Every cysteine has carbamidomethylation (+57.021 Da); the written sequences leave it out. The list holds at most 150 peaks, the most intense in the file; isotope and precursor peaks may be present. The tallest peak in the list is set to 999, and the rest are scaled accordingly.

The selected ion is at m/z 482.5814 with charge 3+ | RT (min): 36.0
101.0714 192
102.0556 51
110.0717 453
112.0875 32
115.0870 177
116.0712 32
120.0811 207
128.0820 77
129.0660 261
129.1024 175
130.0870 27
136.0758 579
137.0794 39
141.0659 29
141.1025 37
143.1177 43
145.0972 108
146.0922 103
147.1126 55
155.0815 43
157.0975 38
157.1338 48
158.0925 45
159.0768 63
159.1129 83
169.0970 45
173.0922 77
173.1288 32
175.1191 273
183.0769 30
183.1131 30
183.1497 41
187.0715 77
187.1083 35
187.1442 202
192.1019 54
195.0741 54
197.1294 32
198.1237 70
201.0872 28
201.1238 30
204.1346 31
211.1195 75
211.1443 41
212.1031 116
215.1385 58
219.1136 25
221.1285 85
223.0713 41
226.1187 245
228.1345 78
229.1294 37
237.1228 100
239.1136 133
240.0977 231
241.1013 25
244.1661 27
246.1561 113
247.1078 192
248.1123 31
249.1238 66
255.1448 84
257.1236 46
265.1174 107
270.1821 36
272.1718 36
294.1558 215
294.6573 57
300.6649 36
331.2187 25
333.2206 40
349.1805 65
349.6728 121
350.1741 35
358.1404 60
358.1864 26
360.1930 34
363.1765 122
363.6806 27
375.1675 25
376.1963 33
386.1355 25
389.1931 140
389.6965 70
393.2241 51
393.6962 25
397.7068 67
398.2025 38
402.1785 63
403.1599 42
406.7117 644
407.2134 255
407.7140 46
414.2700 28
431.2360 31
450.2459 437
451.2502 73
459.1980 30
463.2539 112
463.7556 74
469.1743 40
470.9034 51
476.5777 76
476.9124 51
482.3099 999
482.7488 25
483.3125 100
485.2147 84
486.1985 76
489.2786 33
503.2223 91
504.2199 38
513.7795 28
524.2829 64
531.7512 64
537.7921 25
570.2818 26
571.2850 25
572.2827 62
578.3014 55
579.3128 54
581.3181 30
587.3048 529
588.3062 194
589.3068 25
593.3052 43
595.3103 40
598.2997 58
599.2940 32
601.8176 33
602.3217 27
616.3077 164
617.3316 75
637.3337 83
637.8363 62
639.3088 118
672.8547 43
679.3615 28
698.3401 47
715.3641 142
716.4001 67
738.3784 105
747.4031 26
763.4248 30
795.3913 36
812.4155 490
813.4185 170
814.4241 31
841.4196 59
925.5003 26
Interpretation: QQYTLPQHGFAR (0.99)
Formula: C65H96N20O18
Calculated mass: 1444.7211 Da
Explained intensity: 58%
Bonds covered: 10 of 11
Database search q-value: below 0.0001
Observed mass: 1444.722 Da
Peak annotations: 175.1191 is y1 | 246.1561 is y2 | 393.2241 is y3 | 450.2459 is y4 | 587.3048 is y5 | 294.1558 is y5++ | 715.3641 is y6 | 358.1864 is y6++ | 812.4155 is y7 | 406.7117 is y7++ | 925.5003 is y8 | 463.2539 is y8++ | 513.7795 is y9++ | 595.3103 is y10++ | 257.1236 is b2 | 158.0925 is y1-NH3 | 376.1963 is y3-NH3 | 570.2818 is y5-NH3 | 698.3401 is y6-NH3 | 349.6728 is y6-NH3++ | 795.3913 is y7-NH3 | 398.2025 is y7-NH3++ | 239.1136 is b2-H2O | 240.0977 is b2-NH3 | 402.1785 is b3-H2O | 403.1599 is b3-NH3 | 503.2223 is b4-H2O | 616.3077 is b5-H2O | 841.4196 is b7-H2O | 101.0714 is a1 | 229.1294 is a2 | 476.5777 is precursor-H2O+++ | 183.1497 is LP-CO internal | 187.1442 is TL-CO internal | 197.1294 is TL-H2O internal | 198.1237 is PQ-CO internal | 211.1443 is LP internal | 215.1385 is TL internal | 219.1136 is FA internal | 226.1187 is PQ internal | 237.1228 is YT-CO internal | 247.1078 is YT-H2O internal | 265.1174 is YT internal | 363.1765 is PQH internal | 110.0717 is immonium H | 112.0875 is immonium R-NH3 | 120.0811 is immonium F | 136.0758 is immonium Y | 137.0794 is immonium Y M+1 | 241.1013 is b2-NH3 M+1 | 248.1123 is YT-H2O internal M+1 | 294.6573 is y5++ M+1 | 350.1741 is y6-NH3++ M+1 | 407.2134 is y7++ M+1 | 407.7140 is y7++ M+2 | 451.2502 is y4 M+1 | 463.7556 is y8++ M+1 | 476.9124 is precursor-H2O+++ M+1 | 588.3062 is y5 M+1 | 589.3068 is y5 M+2 | 813.4185 is y7 M+1 | 814.4241 is y7 M+2

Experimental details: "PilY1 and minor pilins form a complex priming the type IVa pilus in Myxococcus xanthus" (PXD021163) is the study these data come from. The sample comes from Myxococcus xanthus DK 1622. The sample: strain: DK1622 derivative. Digested with trypsin. Mass spectrometer: Q Exactive.